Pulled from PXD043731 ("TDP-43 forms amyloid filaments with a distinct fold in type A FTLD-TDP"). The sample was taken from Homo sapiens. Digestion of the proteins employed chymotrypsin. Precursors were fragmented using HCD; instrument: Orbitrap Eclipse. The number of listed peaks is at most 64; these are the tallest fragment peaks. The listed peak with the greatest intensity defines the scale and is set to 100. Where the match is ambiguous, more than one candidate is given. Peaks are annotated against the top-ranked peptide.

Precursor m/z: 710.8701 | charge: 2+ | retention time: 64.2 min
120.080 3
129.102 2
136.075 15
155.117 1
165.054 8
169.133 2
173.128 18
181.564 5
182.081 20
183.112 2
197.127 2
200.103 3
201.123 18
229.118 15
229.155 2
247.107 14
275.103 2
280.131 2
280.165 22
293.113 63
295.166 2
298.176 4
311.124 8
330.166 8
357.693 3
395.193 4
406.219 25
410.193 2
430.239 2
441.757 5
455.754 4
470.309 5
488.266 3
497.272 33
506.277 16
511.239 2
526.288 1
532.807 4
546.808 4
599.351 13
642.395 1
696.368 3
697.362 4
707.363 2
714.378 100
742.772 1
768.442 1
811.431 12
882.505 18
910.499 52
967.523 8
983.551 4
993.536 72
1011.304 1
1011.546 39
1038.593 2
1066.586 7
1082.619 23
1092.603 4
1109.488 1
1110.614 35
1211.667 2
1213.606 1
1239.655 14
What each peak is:
182.08  y1 +Y
311.12  y2 +E
410.19  y3 +V
511.24  y4 +T
707.36  y6 +PV
470.31  b4
599.35  b5 +E
714.38  b6 +D
357.69  b6^2+
811.43  b7 +P
406.22  b7^2+
910.50  b8 +V
455.75  b8^2+
1011.55  b9 +T
506.28  b9^2+
1110.61  b10 +V
1239.66  b11 +E
293.11  y2-H2O
696.37  b6-H2O
993.54  b9-H2O
497.27  b9-H2O^2+
1092.60  b10-H2O
546.81  b10-H2O^2+
882.51  a8
983.55  a9
1082.62  a10
1211.67  a11
169.13  PV-CO internal
173.13  TV-CO internal
183.11  TV-H2O internal
197.13  PV internal
201.12  TV internal
229.12  VE internal
280.17  PVT-H2O internal
298.18  PVT internal
330.17  TVE internal
526.29  PVTVE internal
136.08  imm(Y)
ID: RLTVEDPVTVEY (secure, 99%)
Modified residues: none
Explained intensity: 89%
Backbone bonds with an ion: 8 of 11
From protein: Proteasome subunit alpha type-7 (PSMA7, O14818)
Protein's organism: Homo sapiens
Peptide ends: one end was not made by the enzyme